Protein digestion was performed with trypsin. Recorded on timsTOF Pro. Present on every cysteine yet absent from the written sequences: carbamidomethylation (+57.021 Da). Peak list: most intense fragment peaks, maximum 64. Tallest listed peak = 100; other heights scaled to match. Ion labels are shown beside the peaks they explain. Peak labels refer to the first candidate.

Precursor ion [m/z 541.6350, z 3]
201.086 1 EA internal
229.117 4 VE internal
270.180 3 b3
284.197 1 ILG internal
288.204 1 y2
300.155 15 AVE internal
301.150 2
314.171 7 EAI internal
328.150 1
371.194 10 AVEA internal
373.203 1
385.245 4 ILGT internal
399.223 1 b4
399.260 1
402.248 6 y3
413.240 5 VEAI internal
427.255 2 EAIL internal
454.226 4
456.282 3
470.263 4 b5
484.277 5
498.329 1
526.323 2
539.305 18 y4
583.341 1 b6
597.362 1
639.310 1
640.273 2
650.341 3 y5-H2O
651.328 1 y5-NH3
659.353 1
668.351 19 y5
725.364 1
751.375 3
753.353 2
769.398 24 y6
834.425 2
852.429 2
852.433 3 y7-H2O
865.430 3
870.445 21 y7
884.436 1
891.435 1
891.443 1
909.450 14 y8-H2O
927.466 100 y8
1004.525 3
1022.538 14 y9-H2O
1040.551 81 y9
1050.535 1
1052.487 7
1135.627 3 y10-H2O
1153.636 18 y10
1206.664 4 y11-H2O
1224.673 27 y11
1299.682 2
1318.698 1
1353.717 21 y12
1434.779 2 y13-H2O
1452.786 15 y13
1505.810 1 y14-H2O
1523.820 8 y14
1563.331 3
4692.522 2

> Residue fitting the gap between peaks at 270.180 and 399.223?
Observed 129.043, residue mass 129.043, matched to glutamate (E).

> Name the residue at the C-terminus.
R (arginine).

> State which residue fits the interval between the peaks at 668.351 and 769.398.
The step is 101.047; threonine (T) has residue mass 101.048 and matches it.

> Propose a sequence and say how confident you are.
  VAVEAILGTTEHNIR (99%)

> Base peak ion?
For m/z 927.466, the assignment is y8: the last 8 residues (GTTEHNIR), charge 1+.

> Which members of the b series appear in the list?
b3, b4, b5 and b6.